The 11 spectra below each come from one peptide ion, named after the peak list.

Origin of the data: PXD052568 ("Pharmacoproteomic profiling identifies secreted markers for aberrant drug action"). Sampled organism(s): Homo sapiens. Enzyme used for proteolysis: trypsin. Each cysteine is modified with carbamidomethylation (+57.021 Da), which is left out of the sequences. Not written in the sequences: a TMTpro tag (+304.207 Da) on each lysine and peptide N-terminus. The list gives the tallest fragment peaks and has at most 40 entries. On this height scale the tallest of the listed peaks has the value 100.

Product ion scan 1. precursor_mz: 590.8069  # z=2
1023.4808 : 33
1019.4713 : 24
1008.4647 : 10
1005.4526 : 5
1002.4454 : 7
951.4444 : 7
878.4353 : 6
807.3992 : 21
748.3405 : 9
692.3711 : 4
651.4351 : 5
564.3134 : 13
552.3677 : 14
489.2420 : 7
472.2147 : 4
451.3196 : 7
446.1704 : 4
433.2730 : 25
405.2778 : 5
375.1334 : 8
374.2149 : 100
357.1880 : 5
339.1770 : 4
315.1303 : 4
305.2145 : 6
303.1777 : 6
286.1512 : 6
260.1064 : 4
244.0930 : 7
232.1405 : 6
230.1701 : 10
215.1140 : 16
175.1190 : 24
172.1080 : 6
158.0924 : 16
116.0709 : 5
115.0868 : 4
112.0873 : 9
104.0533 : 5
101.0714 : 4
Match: QMQDAAGR, 0.99
Precursor mass error: +0.1 ppm
Cleavages seen: 7 of 7
Fragment ions:
m/z 101.0714: imm(Q)
m/z 104.0533: imm(M)
m/z 112.0873: imm(R-NH3)
m/z 158.0924: y1-NH3
m/z 175.1190: y1
m/z 215.1140: y2-NH3
m/z 232.1405: y2
m/z 244.0930: internal QD
m/z 260.1064: internal MQ
m/z 286.1512: y3-NH3
m/z 303.1777: y3
m/z 305.2145: cleaved tag
m/z 315.1303: internal QDA
m/z 357.1880: y4-NH3
m/z 374.2149: y4
m/z 375.1334: internal MQD
m/z 405.2778: a1
m/z 433.2730: b1
m/z 446.1704: internal MQDA
m/z 472.2147: y5-NH3
m/z 489.2420: y5
m/z 564.3134: b2
m/z 692.3711: b3
m/z 748.3405: y7
m/z 807.3992: b4
m/z 878.4353: b5

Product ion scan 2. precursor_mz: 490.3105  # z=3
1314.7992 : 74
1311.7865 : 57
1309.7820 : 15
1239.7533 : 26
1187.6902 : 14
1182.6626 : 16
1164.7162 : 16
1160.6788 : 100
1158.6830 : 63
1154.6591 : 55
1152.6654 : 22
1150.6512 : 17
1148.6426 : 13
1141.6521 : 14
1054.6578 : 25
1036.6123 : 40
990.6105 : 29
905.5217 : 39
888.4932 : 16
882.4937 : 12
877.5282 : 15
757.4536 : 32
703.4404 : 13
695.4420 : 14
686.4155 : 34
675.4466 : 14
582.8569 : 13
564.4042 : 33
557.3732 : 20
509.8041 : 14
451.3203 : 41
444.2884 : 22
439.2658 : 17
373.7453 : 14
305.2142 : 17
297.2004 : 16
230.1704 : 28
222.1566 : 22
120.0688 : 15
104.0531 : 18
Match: RLEAMLK, 0.99
Precursor mass error: +0.3 ppm
Cleavages seen: 4 of 6
Fragment ions:
m/z 104.0531: imm(M)
m/z 305.2142: cleaved tag
m/z 439.2658: y5-H2O++
m/z 451.3203: y1
m/z 509.8041: b6++
m/z 557.3732: b2-NH3
m/z 564.4042: y2
m/z 675.4466: a3
m/z 686.4155: b3-NH3
m/z 695.4420: y3
m/z 703.4404: b3
m/z 757.4536: b4-NH3
m/z 877.5282: a5
m/z 888.4932: b5-NH3
m/z 905.5217: b5

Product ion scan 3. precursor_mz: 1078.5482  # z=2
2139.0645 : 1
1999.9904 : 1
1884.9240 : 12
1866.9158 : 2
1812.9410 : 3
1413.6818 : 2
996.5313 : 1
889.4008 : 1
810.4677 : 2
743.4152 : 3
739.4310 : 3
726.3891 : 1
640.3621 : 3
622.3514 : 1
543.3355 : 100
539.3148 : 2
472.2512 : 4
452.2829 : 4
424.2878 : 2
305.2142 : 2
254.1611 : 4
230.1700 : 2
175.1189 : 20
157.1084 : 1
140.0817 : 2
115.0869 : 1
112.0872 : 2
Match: FSTVAGESGSADTVRDPR, 0.99
Precursor mass error: -0.5 ppm
Cleavages seen: 9 of 17
Fragment ions:
m/z 112.0872: imm(R-NH3)
m/z 157.1084: y1-H2O
m/z 175.1189: y1
m/z 254.1611: y2-H2O
m/z 305.2142: cleaved tag
m/z 424.2878: a1
m/z 452.2829: b1
m/z 472.2512: internal DTVR
m/z 539.3148: b2
m/z 622.3514: b3-H2O
m/z 640.3621: b3
m/z 726.3891: y6-NH3
m/z 739.4310: b4
m/z 743.4152: y6
m/z 810.4677: b5
m/z 996.5313: b7
m/z 1413.6818: b12
m/z 1866.9158: b16-H2O
m/z 1884.9240: b16

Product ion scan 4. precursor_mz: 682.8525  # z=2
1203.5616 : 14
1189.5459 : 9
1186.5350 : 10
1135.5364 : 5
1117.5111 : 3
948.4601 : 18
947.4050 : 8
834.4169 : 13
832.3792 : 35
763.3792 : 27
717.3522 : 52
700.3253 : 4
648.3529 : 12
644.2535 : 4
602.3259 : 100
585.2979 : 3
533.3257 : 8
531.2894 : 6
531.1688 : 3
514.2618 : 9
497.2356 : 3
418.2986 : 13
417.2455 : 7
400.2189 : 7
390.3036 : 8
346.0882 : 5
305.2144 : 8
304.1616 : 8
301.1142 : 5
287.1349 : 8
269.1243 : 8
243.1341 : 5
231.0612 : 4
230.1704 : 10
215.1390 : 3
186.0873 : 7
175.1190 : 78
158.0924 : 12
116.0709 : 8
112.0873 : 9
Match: IDDDANLER, 0.99
Precursor mass error: +0.0 ppm
Cleavages seen: 8 of 8
Fragment ions:
m/z 112.0873: imm(R-NH3)
m/z 158.0924: y1-NH3
m/z 175.1190: y1
m/z 186.0873: internal AN
m/z 215.1390: internal LE-CO
m/z 231.0612: internal DD
m/z 243.1341: internal LE
m/z 287.1349: y2-NH3
m/z 301.1142: internal DAN
m/z 304.1616: y2
m/z 305.2144: cleaved tag
m/z 346.0882: internal DDD
m/z 390.3036: a1
m/z 400.2189: y3-NH3
m/z 417.2455: y3
m/z 418.2986: b1
m/z 514.2618: y4-NH3
m/z 531.2894: y4
m/z 533.3257: b2
m/z 585.2979: y5-NH3
m/z 602.3259: y5
m/z 648.3529: b3
m/z 700.3253: y6-NH3
m/z 717.3522: y6
m/z 763.3792: b4
m/z 832.3792: y7
m/z 834.4169: b5
m/z 947.4050: y8
m/z 948.4601: b6

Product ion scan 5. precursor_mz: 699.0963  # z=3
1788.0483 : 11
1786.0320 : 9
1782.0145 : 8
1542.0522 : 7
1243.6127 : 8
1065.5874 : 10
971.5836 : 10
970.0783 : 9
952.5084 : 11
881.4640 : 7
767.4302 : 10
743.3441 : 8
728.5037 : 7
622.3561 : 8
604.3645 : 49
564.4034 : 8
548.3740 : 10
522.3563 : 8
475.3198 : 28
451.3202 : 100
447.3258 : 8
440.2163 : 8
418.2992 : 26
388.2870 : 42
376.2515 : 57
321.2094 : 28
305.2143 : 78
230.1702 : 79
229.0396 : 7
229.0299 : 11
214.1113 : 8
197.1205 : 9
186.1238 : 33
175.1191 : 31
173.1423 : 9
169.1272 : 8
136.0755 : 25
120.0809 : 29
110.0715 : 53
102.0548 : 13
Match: AVEYNALFKK, 0.99
Precursor mass error: +0.6 ppm
Cleavages seen: 8 of 9
Fragment ions:
m/z 102.0548: imm(E)
m/z 120.0809: imm(F)
m/z 136.0755: imm(Y)
m/z 305.2143: cleaved tag
m/z 376.2515: b1
m/z 447.3258: a2
m/z 451.3202: y1
m/z 475.3198: b2
m/z 604.3645: b3
m/z 767.4302: b4
m/z 881.4640: b5
m/z 952.5084: b6
m/z 1065.5874: b7

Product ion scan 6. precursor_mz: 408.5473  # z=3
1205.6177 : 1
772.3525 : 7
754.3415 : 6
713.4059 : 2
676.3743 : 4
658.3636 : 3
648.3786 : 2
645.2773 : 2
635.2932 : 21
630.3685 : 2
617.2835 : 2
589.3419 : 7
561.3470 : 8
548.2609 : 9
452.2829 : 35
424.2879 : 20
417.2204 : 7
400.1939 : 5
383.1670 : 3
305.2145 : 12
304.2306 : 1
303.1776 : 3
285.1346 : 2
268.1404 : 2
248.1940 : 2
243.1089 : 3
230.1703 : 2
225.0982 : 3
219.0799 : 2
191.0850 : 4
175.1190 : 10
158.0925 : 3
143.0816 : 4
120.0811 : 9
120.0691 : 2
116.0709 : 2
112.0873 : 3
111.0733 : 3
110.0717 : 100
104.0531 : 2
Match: FHSMNQR, 0.99
Precursor mass error: -0.1 ppm
Cleavages seen: 6 of 6
Fragment ions:
m/z 104.0531: imm(M)
m/z 110.0717: imm(H)
m/z 111.0733: imm(H) iso1
m/z 112.0873: imm(R-NH3)
m/z 120.0811: imm(F)
m/z 158.0925: y1-NH3
m/z 175.1190: y1
m/z 191.0850: internal SM-CO
m/z 219.0799: internal SM
m/z 225.0982: internal HS
m/z 243.1089: internal NQ
m/z 303.1776: y2
m/z 305.2145: cleaved tag
m/z 400.1939: y3-NH3
m/z 417.2204: y3
m/z 424.2879: a1
m/z 452.2829: b1
m/z 548.2609: y4
m/z 561.3470: a2
m/z 589.3419: b2
m/z 617.2835: y5-H2O
m/z 635.2932: y5
m/z 648.3786: a3
m/z 658.3636: b3-H2O
m/z 676.3743: b3
m/z 754.3415: y6-H2O
m/z 772.3525: y6

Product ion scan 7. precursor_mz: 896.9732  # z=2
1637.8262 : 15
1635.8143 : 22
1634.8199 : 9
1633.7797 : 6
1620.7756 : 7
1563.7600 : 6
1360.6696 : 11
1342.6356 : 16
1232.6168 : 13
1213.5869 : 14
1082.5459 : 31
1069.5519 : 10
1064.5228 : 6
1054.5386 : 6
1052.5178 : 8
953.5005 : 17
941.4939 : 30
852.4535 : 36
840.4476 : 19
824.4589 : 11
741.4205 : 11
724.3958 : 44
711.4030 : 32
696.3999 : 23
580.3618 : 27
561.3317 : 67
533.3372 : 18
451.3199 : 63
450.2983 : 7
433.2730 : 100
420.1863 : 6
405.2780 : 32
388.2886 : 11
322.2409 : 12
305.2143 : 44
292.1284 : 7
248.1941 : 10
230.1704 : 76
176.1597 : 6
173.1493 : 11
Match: QQYQTEMEK, 0.99
Precursor mass error: -0.2 ppm
Cleavages seen: 8 of 8
Fragment ions:
m/z 292.1284: internal QY
m/z 305.2143: cleaved tag
m/z 405.2780: a1
m/z 420.1863: internal QYQ
m/z 433.2730: b1
m/z 451.3199: y1
m/z 533.3372: a2
m/z 561.3317: b2
m/z 580.3618: y2
m/z 696.3999: a3
m/z 711.4030: y3
m/z 724.3958: b3
m/z 824.4589: a4
m/z 840.4476: y4
m/z 852.4535: b4
m/z 941.4939: y5
m/z 953.5005: b5
m/z 1052.5178: y6-NH3
m/z 1069.5519: y6
m/z 1082.5459: b6
m/z 1213.5869: b7
m/z 1232.6168: y7
m/z 1342.6356: b8
m/z 1360.6696: y8

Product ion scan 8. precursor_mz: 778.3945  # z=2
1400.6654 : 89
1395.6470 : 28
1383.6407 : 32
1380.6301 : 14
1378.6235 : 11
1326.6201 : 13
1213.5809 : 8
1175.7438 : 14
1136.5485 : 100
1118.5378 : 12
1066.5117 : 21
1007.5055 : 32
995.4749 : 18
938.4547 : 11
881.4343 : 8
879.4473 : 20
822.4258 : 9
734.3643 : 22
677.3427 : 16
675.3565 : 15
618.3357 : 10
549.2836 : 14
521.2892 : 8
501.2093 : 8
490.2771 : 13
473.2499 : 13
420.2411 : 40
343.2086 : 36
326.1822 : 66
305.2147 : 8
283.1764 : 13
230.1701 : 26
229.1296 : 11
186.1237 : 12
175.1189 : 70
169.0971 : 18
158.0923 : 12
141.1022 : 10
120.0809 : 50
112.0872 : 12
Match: DEQGFGGAFPAR, 0.99
Precursor mass error: -0.4 ppm
Cleavages seen: 10 of 11
Fragment ions:
m/z 112.0872: imm(R-NH3)
m/z 120.0809: imm(F)
m/z 141.1022: internal PA-CO
m/z 158.0923: y1-NH3
m/z 169.0971: internal PA
m/z 175.1189: y1
m/z 229.1296: y2-NH3
m/z 305.2147: cleaved tag
m/z 326.1822: y3-NH3
m/z 343.2086: y3
m/z 420.2411: b1
m/z 473.2499: y4-NH3
m/z 490.2771: y4
m/z 521.2892: a2
m/z 549.2836: b2
m/z 618.3357: y6
m/z 675.3565: y7
m/z 677.3427: b3
m/z 734.3643: b4
m/z 822.4258: y8
m/z 879.4473: y9
m/z 881.4343: b5
m/z 938.4547: b6
m/z 995.4749: b7
m/z 1007.5055: y10
m/z 1066.5117: b8
m/z 1118.5378: y11-H2O
m/z 1136.5485: y11
m/z 1213.5809: b9

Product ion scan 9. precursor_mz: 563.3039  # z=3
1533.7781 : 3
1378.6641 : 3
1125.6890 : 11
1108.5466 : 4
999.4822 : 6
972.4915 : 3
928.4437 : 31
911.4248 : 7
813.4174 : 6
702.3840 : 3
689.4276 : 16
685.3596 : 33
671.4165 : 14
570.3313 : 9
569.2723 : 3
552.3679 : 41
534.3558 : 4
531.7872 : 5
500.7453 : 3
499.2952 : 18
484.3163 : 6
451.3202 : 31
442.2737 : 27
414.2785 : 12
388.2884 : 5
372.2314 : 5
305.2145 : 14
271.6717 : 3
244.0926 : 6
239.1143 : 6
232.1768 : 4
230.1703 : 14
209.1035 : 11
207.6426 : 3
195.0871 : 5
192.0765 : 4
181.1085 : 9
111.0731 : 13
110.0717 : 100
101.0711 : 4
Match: HGADQDAHTK, 0.99
Precursor mass error: -2.1 ppm
Cleavages seen: 9 of 9
Fragment ions:
m/z 101.0711: imm(Q)
m/z 110.0717: imm(H)
m/z 181.1085: internal AH-CO
m/z 209.1035: internal AH
m/z 239.1143: internal HT
m/z 244.0926: internal DQ
m/z 305.2145: cleaved tag
m/z 414.2785: a1
m/z 442.2737: b1
m/z 451.3202: y1
m/z 499.2952: b2
m/z 534.3558: y2-H2O
m/z 552.3679: y2
m/z 570.3313: b3
m/z 671.4165: y3-H2O
m/z 685.3596: b4
m/z 689.4276: y3
m/z 813.4174: b5
m/z 911.4248: b6-NH3
m/z 928.4437: b6
m/z 999.4822: b7

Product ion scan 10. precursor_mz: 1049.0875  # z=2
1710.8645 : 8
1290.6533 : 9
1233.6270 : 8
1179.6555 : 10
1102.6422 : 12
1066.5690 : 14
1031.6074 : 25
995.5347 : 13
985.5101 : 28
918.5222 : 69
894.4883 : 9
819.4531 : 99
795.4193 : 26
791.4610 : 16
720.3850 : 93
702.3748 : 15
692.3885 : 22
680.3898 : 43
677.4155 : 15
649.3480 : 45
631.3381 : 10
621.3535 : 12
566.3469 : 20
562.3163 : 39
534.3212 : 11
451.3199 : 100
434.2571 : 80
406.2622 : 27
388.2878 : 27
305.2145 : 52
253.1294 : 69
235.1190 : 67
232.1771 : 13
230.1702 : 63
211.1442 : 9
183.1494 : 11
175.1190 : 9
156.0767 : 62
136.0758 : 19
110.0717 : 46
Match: EQSAVVLATVDNDK, 0.99
Precursor mass error: -0.3 ppm
Cleavages seen: 13 of 13
Fragment ions:
m/z 305.2145: cleaved tag
m/z 406.2622: a1
m/z 434.2571: b1
m/z 451.3199: y1
m/z 534.3212: a2
m/z 562.3163: b2
m/z 566.3469: y2
m/z 621.3535: a3
m/z 631.3381: b3-H2O
m/z 649.3480: b3
m/z 680.3898: y3
m/z 692.3885: a4
m/z 702.3748: b4-H2O
m/z 720.3850: b4
m/z 791.4610: a5
m/z 795.4193: y4
m/z 819.4531: b5
m/z 894.4883: y5
m/z 918.5222: b6
m/z 995.5347: y6
m/z 1031.6074: b7
m/z 1066.5690: y7
m/z 1102.6422: b8
m/z 1179.6555: y8

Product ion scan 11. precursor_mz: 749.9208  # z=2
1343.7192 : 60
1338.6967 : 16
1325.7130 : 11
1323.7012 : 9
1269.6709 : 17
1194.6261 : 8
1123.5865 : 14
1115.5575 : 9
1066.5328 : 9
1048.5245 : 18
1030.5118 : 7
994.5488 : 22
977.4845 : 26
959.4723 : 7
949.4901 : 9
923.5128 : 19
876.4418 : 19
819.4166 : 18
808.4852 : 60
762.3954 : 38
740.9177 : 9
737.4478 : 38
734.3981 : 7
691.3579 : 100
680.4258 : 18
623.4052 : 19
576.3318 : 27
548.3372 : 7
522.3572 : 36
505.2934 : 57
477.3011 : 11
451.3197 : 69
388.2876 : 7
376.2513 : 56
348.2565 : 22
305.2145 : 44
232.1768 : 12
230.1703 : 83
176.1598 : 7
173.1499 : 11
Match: AEADAGGTAK, 0.99
Precursor mass error: -0.9 ppm
Cleavages seen: 9 of 9
Fragment ions:
m/z 305.2145: cleaved tag
m/z 348.2565: a1
m/z 376.2513: b1
m/z 451.3197: y1
m/z 477.3011: a2
m/z 505.2934: b2
m/z 522.3572: y2
m/z 548.3372: a3
m/z 576.3318: b3
m/z 623.4052: y3
m/z 680.4258: y4
m/z 691.3579: b4
m/z 734.3981: a5
m/z 737.4478: y5
m/z 740.9177: parent-H2O++
m/z 762.3954: b5
m/z 808.4852: y6
m/z 819.4166: b6
m/z 876.4418: b7
m/z 923.5128: y7
m/z 949.4901: a8
m/z 959.4723: b8-H2O
m/z 977.4845: b8
m/z 994.5488: y8
m/z 1030.5118: b9-H2O
m/z 1048.5245: b9
m/z 1123.5865: y9